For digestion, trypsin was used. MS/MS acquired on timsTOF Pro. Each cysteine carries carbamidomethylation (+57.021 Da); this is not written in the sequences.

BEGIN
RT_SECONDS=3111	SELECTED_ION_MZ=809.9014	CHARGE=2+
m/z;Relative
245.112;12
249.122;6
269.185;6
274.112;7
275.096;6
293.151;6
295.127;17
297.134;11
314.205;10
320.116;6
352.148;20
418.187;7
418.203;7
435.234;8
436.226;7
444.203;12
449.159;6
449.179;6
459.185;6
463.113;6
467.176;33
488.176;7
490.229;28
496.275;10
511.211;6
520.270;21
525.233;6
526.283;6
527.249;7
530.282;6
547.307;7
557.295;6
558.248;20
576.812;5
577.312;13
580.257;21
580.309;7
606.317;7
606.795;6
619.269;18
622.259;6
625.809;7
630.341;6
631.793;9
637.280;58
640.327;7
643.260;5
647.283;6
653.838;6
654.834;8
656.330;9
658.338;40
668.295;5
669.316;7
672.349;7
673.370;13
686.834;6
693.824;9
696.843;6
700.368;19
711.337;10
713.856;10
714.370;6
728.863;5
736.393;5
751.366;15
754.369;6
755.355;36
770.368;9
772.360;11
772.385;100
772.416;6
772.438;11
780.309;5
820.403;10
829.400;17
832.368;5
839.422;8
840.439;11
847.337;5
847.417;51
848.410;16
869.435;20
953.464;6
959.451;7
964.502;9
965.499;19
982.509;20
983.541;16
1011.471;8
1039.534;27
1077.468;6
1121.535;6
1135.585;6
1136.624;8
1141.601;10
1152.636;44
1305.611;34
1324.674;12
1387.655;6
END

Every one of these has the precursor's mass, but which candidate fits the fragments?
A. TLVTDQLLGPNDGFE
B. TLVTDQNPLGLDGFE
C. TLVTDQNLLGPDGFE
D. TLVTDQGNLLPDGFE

B; TLVTDQNPLGLDGFE. The number of matched b and y ions is 9 for A, 16 for B, 11 for C and 10 for D.

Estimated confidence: confident, 99%
Assignments: y2 295.127, y3 352.148, y4 467.176, y5 580.257, y6 637.280, y8 847.417, y12 1305.611, b3 314.205, b5 530.282, b6 658.338, b7 772.385, b8 869.435, b9 982.509, b10 1039.534, b11 1152.636, b13 1324.674, y4-18 449.159, y6-18 619.269, y8-18 829.400, y13-17 1387.655, b6-18 640.327, b7-18 754.369, b7-17 755.355, b9-18 964.502, b9-17 965.499, b11-17 1135.585, a6 630.341, int(TDQN) 459.185, int(PLGLD) 496.275